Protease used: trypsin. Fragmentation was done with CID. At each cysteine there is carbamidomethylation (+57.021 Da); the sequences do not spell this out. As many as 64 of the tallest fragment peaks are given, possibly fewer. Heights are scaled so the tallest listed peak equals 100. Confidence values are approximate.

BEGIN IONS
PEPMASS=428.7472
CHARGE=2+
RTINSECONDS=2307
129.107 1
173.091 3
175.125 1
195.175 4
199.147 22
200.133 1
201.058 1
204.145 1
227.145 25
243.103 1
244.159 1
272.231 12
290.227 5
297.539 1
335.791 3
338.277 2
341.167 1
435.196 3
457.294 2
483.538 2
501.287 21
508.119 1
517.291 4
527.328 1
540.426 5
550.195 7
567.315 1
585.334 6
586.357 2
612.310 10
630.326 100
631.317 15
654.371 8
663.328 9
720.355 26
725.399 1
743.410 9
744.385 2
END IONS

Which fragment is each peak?
y1 at 175.125; y4 at 501.287; y5 at 630.326; y6 at 743.410; b5 at 585.334; y5-18 at 612.310; y6-18 at 725.399; b5-18 at 567.315

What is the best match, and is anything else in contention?
ILETQPR
ID confidence: 99%

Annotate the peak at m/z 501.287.
m/z 501.287 is y4: the last 4 residues (TQPR), charge 1+.

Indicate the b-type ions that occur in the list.
b5.

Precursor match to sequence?
The m/z calculates to 428.7480, so the error is -1.8 ppm.